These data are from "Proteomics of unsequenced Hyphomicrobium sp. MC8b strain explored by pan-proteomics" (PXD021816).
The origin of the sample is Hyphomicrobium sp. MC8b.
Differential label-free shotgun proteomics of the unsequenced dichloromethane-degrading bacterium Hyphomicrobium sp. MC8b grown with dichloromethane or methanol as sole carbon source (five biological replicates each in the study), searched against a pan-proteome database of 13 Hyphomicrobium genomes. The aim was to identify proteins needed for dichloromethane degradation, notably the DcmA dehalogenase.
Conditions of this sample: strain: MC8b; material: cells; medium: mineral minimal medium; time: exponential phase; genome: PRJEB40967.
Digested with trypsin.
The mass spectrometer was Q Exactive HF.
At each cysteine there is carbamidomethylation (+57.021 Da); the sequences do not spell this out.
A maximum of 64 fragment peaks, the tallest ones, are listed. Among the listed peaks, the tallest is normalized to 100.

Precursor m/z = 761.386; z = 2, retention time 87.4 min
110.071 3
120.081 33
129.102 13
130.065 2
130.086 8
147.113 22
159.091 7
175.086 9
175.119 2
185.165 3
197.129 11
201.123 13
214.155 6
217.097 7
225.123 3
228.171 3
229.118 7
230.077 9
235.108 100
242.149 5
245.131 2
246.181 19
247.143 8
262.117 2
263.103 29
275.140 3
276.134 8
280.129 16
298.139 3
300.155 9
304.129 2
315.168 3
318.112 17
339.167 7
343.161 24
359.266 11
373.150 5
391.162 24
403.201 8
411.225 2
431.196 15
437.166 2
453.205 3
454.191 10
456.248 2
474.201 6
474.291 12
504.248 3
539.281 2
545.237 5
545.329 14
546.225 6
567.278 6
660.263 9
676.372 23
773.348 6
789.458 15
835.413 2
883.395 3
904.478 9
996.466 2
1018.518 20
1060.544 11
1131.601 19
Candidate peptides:
1. DFQLNDIMADIVK, 99%
PTMs: none | Elemental formula: C67H108N16O22S | Intensity explained: 75% | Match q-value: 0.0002 | Source protein: (R)-ethylmalonyl-CoA mutase (SAMN04488557_0097, A0A1I7MTN2)
Fragment assignments: 147.113 y1 +K, 246.181 y2 +V, 359.266 y3 +I, 474.291 y4 +D, 545.329 y5 +A, 676.372 y6 +M, 789.458 y7 +I, 904.478 y8 +D, 1018.518 y9 +N, 1131.601 y10 +L, 263.103 b2 +DF, 391.162 b3 +Q, 504.248 b4 +L, 129.102 y1-H2O, 130.086 y1-NH3, 228.171 y2-H2O, 373.150 b3-H2O, 235.108 a2, 201.123 internal DI-CO, 214.155 internal QL-CO, 229.118 internal DI, 230.077 internal ND, 242.149 internal QL, 245.131 internal IM, 276.134 internal FQ, 300.155 internal ADI, 318.112 internal MAD, 343.161 internal LND, 431.196 internal DIMA, 456.248 internal LNDI, 474.201 internal NDIM, 120.081 F immonium